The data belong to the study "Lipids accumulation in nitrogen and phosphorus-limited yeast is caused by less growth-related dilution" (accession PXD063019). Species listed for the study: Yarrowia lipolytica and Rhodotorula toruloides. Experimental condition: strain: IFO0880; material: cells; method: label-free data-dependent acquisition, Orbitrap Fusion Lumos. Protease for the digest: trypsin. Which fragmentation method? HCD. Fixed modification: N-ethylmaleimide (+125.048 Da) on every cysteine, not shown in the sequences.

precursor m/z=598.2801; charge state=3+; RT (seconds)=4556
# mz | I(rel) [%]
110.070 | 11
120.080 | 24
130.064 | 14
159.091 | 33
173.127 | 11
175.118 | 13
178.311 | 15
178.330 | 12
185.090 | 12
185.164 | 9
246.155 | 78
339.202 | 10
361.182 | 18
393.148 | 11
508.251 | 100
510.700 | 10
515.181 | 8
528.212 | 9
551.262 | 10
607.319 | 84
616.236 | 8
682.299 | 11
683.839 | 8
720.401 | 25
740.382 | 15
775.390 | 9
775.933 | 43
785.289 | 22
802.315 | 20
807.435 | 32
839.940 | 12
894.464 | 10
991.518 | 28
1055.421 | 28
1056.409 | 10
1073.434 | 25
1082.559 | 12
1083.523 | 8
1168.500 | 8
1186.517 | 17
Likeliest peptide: WTN[+0.9840]HFDPSSLVFDAR - 90%
Molecular formula: C82H113N21O25; Error: -1.8 ppm; Neutral mass: 1791.818 Da
Ions assigned: 110.070 immonium H, 120.080 immonium F, 159.091 immonium W, 175.118 y1, 185.090 internal PS, 246.155 y2, 361.182 y3, 393.148 b6-NH3++, 508.251 y4, 528.212 b9-H2O++, 607.319 y5, 720.401 y6, 785.289 b6-NH3, 802.315 b6, 807.435 y7, 894.464 y8, 991.518 y9, 1055.421 b9-H2O, 1056.409 b9-NH3, 1073.434 b9, 1168.500 b10-H2O, 1186.517 b10